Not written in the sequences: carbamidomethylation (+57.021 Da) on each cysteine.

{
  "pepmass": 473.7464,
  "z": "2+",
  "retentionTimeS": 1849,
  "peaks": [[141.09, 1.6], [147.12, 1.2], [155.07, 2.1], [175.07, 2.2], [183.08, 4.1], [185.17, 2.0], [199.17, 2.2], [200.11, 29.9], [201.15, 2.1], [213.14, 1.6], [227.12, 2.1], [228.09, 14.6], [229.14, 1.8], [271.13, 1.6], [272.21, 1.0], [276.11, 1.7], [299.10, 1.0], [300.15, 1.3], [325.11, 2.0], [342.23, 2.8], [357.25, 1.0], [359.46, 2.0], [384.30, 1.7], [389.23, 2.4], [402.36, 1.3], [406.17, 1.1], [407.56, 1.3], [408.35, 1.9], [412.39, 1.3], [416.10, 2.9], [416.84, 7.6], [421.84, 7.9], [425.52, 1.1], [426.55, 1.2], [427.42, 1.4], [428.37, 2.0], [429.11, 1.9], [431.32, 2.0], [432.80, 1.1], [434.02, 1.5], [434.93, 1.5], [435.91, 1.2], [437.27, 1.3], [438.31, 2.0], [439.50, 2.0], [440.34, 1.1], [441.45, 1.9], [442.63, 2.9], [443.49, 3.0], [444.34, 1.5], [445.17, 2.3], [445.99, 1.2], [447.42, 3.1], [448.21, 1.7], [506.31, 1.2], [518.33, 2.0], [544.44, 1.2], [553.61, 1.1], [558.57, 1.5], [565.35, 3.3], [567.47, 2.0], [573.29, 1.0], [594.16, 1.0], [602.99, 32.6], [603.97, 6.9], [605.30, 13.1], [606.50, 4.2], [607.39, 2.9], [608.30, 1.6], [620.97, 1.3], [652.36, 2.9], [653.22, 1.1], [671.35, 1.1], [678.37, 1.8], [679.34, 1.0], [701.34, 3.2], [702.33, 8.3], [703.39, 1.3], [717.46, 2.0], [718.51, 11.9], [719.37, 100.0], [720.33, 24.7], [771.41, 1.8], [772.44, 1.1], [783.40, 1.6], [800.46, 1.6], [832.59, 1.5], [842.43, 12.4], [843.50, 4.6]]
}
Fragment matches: 389.23 -> y3 | 605.30 -> y5 | 719.37 -> y6 | 416.84 -> y7++ | 228.09 -> b2 | 342.23 -> b3 | 701.34 -> y6-H2O | 702.33 -> y6-NH3 | 200.11 -> a2 | 703.39 -> y6-NH3 iso1 | 720.33 -> y6 iso1
Sequence: NINSEIEK
Conf.: secure, 99%
Other candidates: none
Mods: none
Precursor mass error: +1.6 ppm
From protein: Ribosome releasing factor (frr, Q600A5)
Organism: Mesomycoplasma hyopneumoniae
Precursor neutral mass: 945.478 Da
Stretches of unproven order: S4-E5, I6-K8

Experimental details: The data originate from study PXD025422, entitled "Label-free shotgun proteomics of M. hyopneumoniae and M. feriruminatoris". Species listed for the study: Mesomycoplasma hyopneumoniae 232 and Mycoplasma feriruminatoris. Sample details: strain: 232; material: cells; medium: Hayflick medium without glucose with 0.5% sodium pyruvate; time: 48 h growth. The enzyme used for digestion was trypsin. Spectra were acquired by CID fragmentation; the instrument was LTQ Orbitrap Velos. Expect fragment mass errors of up to 0.5 m/z.